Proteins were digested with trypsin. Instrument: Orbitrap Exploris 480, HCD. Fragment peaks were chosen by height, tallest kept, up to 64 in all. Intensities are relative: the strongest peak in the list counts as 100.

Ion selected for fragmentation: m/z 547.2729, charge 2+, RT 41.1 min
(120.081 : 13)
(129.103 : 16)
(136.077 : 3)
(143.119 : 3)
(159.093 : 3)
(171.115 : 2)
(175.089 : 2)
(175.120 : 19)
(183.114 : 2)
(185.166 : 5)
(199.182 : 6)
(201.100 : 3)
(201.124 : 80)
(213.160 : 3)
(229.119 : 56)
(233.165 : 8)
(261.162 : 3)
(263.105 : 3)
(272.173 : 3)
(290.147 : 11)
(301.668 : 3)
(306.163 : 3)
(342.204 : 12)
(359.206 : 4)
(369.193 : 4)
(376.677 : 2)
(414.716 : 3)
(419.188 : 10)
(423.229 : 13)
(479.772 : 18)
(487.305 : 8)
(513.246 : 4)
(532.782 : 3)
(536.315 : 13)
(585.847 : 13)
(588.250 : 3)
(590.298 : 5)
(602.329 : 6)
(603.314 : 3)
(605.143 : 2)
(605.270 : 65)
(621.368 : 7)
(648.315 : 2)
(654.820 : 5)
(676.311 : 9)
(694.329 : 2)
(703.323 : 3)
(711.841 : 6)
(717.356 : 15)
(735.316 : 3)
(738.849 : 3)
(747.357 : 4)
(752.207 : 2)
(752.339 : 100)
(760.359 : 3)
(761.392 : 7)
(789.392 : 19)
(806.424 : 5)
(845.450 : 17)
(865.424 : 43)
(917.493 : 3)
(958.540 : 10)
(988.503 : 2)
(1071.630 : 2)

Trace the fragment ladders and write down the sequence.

Precursor neutral mass is 1092.531 Da (m/z 547.2729, charge state 2+).

y ladder from the C-terminus, baseline water + proton = 19.018:
y1 175.120: +156.102 = R
y2 290.147: +115.027 = D
y3 419.188: +129.041 = E
y4 605.270: +186.082 = W
y5 752.339: +147.069 = F
y6 865.424: +113.085 = L/I
From: last y ion; to: whole peptide (MH+); difference: 228.11 = a gap, perhaps D + L/I, or E + V

b ions in order from the N-terminus, measured from a proton (1.007):
b2 229.119: +228.112 = a gap, perhaps D + L/I, or E + V, or M + P
b3 342.204: +113.085 = L/I

The steps fix (228.112 Da)LFWEDR, where a mass stands for residues that they leave open. Mass does not tell L from I, so L stands for either.

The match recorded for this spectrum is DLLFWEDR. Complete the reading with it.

DL weighs 228.111, for the gap of 228.112.
Calculated mass 1092.524 Da; observed 1092.531 Da.

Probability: 0.99
Peak identities: 175.120 = y1 +R; 290.147 = y2 +D; 419.188 = y3 +E; 605.270 = y4 +W; 752.339 = y5 +F; 376.677 = y5^2+; 865.424 = y6 +L; 229.119 = b2 +DL; 342.204 = b3 +L; 735.316 = y5-NH3; 201.124 = a2; 233.165 = int LF-CO; 261.162 = int LF; 120.081 = F immonium; 159.093 = W immonium
Apparently also in the isolation window: RPDGSYIKFDENAAVIIKDDKSPR (5+, m/z 547.69): 272.173 = y2; 359.206 = y3; 513.246 = b5; 602.329 = y5; 676.311 = b6; 717.356 = y6; 789.392 = b7; 845.450 = y7; 917.493 = b8; 958.540 = y8